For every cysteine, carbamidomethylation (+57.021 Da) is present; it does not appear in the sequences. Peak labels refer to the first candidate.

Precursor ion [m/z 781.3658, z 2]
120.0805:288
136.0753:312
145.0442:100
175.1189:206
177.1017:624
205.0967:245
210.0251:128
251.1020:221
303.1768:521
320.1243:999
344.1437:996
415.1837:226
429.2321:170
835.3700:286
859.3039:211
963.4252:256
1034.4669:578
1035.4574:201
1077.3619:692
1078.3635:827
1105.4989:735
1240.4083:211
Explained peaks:
344.1437 → b3
1105.4989 → y10
1034.4669 → y9
303.1768 → y2
835.3700 → y7
963.4252 → y8
415.1837 → DDIA internal
175.1189 → y1
Plausible peptides:
  LDDIAAQATNMDQR	99%
Molecular formula: C62H104N20O25S | Bonds covered: 7 of 13 | Protein: Mitochondrial chaperonin (HSP60, B5YLQ5) | Precursor neutral mass: 1560.717 Da | Stretches of unproven order: L1-D3, A8-D12

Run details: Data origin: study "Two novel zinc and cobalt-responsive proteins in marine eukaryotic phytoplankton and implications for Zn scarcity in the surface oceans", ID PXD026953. Log-phase biomass pooled from duplicate cultures; SDS/HEPES lysis, DTT/iodoacetamide, magnetic bead (SP3-like) cleanup, overnight trypsin digestion; reverse-phase LC-MS/MS on a Q Exactive, technical triplicate injections, spectral counting. Peptides were produced with trypsin as the protease. The data come from Q Exactive.